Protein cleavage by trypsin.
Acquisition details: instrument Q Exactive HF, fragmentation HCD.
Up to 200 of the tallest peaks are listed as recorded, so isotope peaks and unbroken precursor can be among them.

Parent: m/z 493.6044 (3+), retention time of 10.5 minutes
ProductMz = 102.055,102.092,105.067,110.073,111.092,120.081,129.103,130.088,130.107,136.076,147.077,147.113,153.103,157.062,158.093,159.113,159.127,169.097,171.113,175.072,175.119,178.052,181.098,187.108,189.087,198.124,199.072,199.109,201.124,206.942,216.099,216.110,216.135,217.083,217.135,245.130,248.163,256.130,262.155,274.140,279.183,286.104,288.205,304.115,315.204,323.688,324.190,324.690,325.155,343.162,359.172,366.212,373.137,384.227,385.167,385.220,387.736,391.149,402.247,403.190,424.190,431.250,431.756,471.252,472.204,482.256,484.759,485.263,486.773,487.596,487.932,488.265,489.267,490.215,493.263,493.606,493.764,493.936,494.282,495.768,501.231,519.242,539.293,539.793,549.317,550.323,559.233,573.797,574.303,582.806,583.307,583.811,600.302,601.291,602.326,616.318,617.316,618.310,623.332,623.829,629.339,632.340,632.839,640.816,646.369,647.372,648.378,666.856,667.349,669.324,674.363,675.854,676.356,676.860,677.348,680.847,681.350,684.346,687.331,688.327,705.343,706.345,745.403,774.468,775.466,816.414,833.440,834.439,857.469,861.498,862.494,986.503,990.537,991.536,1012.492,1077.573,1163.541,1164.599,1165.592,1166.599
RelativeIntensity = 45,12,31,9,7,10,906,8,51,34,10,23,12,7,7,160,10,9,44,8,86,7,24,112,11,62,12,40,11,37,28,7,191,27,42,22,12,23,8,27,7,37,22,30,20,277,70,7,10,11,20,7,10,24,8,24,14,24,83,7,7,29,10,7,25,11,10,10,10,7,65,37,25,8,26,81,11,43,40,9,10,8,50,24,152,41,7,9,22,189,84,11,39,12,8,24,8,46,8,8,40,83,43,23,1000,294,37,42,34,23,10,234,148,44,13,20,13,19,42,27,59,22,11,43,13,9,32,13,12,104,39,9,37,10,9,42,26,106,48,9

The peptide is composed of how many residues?
The peptide is 13 residues long.

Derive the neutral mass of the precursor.
In daltons, 1477.791, from (m/z − 1.00728) × 3.

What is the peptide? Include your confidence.
KSVSSESKPFNLR
Confidence: 99%
Also possible: none close

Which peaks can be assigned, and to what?
102.06  immonium E
120.08  immonium F
147.08  internal SS-CO
157.06  internal SS-H2O
158.09  y_1-NH3
159.11  internal SV-CO
169.10  internal SV-H2O
175.07  internal SS
175.12  y_1
187.11  internal SV
189.09  internal SE-CO
198.12  b_2-H2O
199.07  internal SE-H2O
199.11  b_2-NH3
216.14  b_2
217.08  internal SE
217.14  internal PF-CO
245.13  internal PF
256.13  internal SVS-H2O
274.14  internal SVS
286.10  internal SSE-H2O
288.21  y_2
304.12  internal SSE
315.20  b_3
323.69  y_5++
324.19  y_5++ isotope
324.69  y_5++ 2nd isotope
359.17  internal PFN
384.23  b_4-H2O
385.22  y_3-NH3
387.74  y_6++
391.15  internal SSES
402.25  y_3
431.25  y_7++
431.76  y_7++ isotope
471.25  b_5-H2O
486.77  y_8-H2O++
487.60  precursor-H2O+++
487.93  precursor-NH3+++
488.27  precursor-NH3+++ isotope
493.61  precursor+++
493.94  precursor+++ isotope
495.77  y_8++
539.29  y_9++
539.79  y_9++ isotope
549.32  y_4
550.32  y_4 isotope
573.80  y_10-H2O++
582.81  y_10++
583.31  y_10++ isotope
583.81  y_10++ 2nd isotope
600.30  b_6-H2O
618.31  b_6
623.33  y_11-H2O++
623.83  y_11-H2O++ isotope
629.34  y_5-NH3
632.34  y_11++
632.84  y_11++ isotope
646.37  y_5
647.37  y_5 isotope
648.38  y_5 2nd isotope
666.86  y_12-H2O++
667.35  y_12-NH3++
675.85  y_12++
676.36  y_12++ isotope
676.86  y_12++ 2nd isotope
677.35  a_7
687.33  b_7-H2O
705.34  b_7
706.35  b_7 isotope
774.47  y_6
775.47  y_6 isotope
816.41  b_8-NH3
833.44  b_8
834.44  b_8 isotope
861.50  y_7
862.49  y_7 isotope
990.54  y_8
991.54  y_8 isotope
1164.60  y_10

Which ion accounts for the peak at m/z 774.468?
Peak at m/z 774.468, assigned y_6: the last 6 residues (KPFNLR), charge 1+.

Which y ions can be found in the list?
y1, y2, y3, y4, y5, y6, y7, y8, y9, y10, y11 and y12.

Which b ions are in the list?
b2, b3, b6, b7 and b8.